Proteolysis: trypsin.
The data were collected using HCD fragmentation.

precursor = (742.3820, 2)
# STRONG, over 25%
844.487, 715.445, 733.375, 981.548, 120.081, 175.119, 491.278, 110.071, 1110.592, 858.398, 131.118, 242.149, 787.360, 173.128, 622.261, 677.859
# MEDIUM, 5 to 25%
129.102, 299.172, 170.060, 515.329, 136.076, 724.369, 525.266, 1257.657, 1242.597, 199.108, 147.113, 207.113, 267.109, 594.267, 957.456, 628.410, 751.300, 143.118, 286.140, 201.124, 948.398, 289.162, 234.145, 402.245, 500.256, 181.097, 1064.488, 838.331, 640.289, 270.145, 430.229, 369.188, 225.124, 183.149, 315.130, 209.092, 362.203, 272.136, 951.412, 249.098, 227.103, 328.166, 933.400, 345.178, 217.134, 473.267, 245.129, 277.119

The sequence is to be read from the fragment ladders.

The precursor ion (m/z 742.3820, charge 2+) has a neutral mass of 1482.749 Da.

Series: y; read from: C-terminus; start: water plus a proton (19.018):
y1 175.119: +156.101 = R
y2 289.162: +114.043 = N
y3 402.245: +113.083 = L/I
y4 515.329: +113.084 = L/I
y5 628.410: +113.081 = L/I
y6 715.445: +87.035 = S
y7 844.487: +129.042 = E
y8 981.548: +137.061 = H
y9 1110.592: +129.044 = E
y10 1257.657: +147.065 = F
MH+ exceeds the last y ion by 226.10, corresponding to tentatively E + P, order unknown

What the steps support is [226.10]FEHESLLLNR; they leave the rest open. Any L could be I.

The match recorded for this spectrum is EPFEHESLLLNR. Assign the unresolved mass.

- EP: calculated 226.095, observed 226.10
The whole peptide comes to 1482.747 Da, against 1482.749 measured.

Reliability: 99%
Peak identities: y7 at 844.487 | y6 at 715.445 | p-H2O++ at 733.375 | y8 at 981.548 | imm F at 120.081 | y1 at 175.119 | y8++ at 491.278 | imm H at 110.071 | y9 at 1110.592 | SL-CO internal at 173.128 | b5-H2O at 622.261 | y11++ at 677.859 | y4 at 515.329 | y10 at 1257.657 | a2 at 199.108 | EH internal at 267.109 | y5 at 628.410 | b6-H2O at 751.300 | SL internal at 201.124 | y2 at 289.162 | y3 at 402.245 | b7-H2O at 838.331 | b2-H2O at 209.092 | y2-NH3 at 272.136 | b8-H2O at 951.412 | EH-H2O internal at 249.098 | b2 at 227.103 | PF-CO internal at 217.134 | PF internal at 245.129 | FE internal at 277.119